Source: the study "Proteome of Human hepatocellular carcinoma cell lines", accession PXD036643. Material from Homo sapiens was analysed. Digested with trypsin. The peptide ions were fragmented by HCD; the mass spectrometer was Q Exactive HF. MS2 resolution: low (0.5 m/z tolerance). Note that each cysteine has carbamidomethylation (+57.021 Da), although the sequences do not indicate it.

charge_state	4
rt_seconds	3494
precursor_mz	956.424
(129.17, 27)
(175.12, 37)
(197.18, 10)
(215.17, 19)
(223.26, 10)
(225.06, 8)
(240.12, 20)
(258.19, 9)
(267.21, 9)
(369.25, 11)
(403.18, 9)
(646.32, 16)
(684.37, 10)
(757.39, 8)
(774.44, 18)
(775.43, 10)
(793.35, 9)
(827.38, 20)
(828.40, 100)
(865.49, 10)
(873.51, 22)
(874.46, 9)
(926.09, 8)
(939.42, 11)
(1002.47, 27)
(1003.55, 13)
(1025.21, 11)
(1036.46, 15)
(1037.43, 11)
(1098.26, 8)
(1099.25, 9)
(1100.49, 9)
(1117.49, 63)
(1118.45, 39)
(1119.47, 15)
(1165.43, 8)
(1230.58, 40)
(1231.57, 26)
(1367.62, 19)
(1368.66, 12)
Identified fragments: 175.12 [y1]; 215.17 [a2]; 223.26 [b4 2+]; 225.06 [b2-H2O]; 403.18 [y3]; 646.32 [y5]; 684.37 [y11 2+]; 757.39 [y6-NH3]; 774.44 [y6]; 775.43 [y6 isotope]; 793.35 [b7-H2O]; 873.51 [y7]; 874.46 [y7 isotope]; 939.42 [b9]; 1002.47 [y8]; 1003.55 [y8 isotope]; 1036.46 [b10-H2O]; 1037.43 [b10-H2O isotope]; 1117.49 [y9]; 1118.45 [y9 isotope]; 1165.43 [b11-H2O]; 1230.58 [y10]; 1231.57 [y10 isotope]; 1367.62 [y11]; 1368.66 [y11 isotope]
Top hit: ELN(+0.98)SNHDGADETSEKEQQEAIEHIDEVQNEIDR
ID confidence: 40%
Next best: ELNSN(+0.98)HDGADETSEKEQQEAIEHIDEVQNEIDR [40%]
These differ only in where the modification sits.
Protein match: Isoform 2 of Protein SET (SET, Q01105-2)
Neutral mass: 3821.667 Da